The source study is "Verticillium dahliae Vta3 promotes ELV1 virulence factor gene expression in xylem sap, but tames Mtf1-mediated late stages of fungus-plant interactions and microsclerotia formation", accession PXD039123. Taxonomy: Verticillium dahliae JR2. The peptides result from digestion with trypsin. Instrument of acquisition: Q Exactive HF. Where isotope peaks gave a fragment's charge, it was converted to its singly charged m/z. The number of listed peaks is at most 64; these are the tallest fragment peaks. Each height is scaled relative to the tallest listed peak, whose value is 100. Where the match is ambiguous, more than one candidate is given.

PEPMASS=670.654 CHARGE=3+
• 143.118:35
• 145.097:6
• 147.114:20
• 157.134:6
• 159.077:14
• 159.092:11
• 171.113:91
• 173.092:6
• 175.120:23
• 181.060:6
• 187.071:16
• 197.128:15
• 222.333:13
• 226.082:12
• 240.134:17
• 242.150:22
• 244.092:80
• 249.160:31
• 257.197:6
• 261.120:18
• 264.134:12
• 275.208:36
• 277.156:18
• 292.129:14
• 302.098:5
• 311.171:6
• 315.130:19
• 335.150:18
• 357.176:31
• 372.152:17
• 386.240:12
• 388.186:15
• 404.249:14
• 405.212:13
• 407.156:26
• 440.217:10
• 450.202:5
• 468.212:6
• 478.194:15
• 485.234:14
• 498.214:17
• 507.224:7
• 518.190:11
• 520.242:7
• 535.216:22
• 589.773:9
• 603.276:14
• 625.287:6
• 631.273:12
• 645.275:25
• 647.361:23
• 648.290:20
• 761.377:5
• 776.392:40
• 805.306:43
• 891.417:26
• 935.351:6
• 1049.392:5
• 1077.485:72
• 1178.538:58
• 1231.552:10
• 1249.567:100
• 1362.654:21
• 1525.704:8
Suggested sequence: LGADQYIATGEDEGWEKK
Reliability: near certain
PTMs: none; Molecular formula: C88H132N22O32; Calculated mass: 2008.9378 Da; Matched intensity: 74%; Cleavages seen: 13 of 17; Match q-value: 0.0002; Order not shown by the fragments: L1-G2, G10-E11, E13-W15
Fragment ions: 143.12 a2, 145.10 int(AT-28), 147.11 y1, 159.08 int(TG), 159.09 immonium W, 171.11 b2, 173.09 int(AT), 187.07 int(AD), 242.15 b3, 244.09 int(DQ), 249.16 int(YI-28), 257.20 y2-18, 264.13 int(QY-28), 275.21 y2, 277.16 int(YI), 292.13 int(QY), 302.10 int(GED), 315.13 int(ADQ), 357.18 b4, 372.15 int(GADQ), 386.24 y3-18, 404.25 y3, 405.21 int(QYI), 407.16 int(DQY), 468.21 b5-17, 478.19 int(ADQY), 485.23 b5, 520.24 int(DQYI), 589.77 y10^2+, 625.29 y11^2+, 631.27 b6-17, 648.29 b6, 761.38 b7, 776.39 y6, 891.42 y7, 1077.49 y9, 1178.54 y10, 1231.55 y11-18, 1249.57 y11, 1362.65 y12, 1525.70 y13